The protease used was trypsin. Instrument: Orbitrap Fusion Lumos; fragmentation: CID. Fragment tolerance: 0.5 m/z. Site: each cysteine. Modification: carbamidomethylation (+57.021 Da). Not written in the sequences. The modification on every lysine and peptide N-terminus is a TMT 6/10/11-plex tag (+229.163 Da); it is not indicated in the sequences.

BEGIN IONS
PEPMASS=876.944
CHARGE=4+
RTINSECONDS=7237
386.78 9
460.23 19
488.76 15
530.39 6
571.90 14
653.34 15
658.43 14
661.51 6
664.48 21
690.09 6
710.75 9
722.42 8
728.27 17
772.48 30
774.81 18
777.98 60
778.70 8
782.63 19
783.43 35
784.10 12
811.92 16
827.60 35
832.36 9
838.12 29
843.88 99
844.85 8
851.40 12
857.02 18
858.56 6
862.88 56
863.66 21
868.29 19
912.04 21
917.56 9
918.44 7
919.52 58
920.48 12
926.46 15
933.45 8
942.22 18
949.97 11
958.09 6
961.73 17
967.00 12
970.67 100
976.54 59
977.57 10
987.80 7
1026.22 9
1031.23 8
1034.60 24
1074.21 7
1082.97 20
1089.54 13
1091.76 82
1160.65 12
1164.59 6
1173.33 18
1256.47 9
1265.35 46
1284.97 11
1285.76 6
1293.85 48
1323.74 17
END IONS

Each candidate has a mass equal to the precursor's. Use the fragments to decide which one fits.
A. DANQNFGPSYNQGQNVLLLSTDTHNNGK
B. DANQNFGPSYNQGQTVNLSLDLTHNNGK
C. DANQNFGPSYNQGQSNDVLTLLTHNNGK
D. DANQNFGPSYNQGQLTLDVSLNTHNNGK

Candidate B. Matched b and y ions per candidate: 22 for A, 25 for B, 22 for C and 22 for D.

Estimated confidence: secure, 99%
Peaks accounted for: 661.51 -> y4, 664.48 -> y10 2+, 777.98 -> y12 2+, 827.60 -> y13 2+, 942.22 -> y15 2+, 970.67 -> y16 2+, 1034.60 -> y17 2+, 690.09 -> y17 3+, 1091.76 -> y18 2+, 728.27 -> y18 3+, 1173.33 -> y19 2+, 782.63 -> y19 3+, 1265.35 -> y21 2+, 843.88 -> y21 3+, 1293.85 -> y22 2+, 862.88 -> y22 3+, 912.04 -> y23 3+, 949.97 -> y24 3+, 658.43 -> b4, 772.48 -> b5, 919.52 -> b6, 976.54 -> b7, 1160.65 -> b9, 1323.74 -> b10, 783.43 -> b12 2+, 926.46 -> b15 2+, 1089.54 -> b18 2+, 961.73 -> y16-H2O 2+, 917.56 -> b15-H2O 2+, 967.00 -> b16-H2O 2+, 920.48 -> b6 13C, 977.57 -> b7 13C